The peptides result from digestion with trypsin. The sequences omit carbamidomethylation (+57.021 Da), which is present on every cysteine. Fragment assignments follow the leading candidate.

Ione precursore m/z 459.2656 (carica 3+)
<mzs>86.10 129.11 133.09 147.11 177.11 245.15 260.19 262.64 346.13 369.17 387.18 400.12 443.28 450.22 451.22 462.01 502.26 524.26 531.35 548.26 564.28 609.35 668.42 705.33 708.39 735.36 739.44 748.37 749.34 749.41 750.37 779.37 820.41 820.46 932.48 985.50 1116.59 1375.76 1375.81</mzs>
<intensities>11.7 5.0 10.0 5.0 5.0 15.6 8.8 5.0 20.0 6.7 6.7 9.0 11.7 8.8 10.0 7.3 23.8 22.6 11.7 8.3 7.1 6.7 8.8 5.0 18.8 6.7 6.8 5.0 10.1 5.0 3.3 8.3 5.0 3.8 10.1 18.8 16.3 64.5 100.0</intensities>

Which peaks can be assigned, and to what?
502.26: b9(2+) | 524.26: b4 | 708.39: b6 | 985.50: b9-H2O | 1116.59: b10 | 531.35: y5 | 932.48: b8 | 668.42: y6 | 739.44: y7 | 147.11: y1 | 262.64: b4(2+)

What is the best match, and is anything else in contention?
1. TREHLAHSAILK, probability 99%

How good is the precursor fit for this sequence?
The m/z should be 459.2650 in theory, so the error is +1.3 ppm.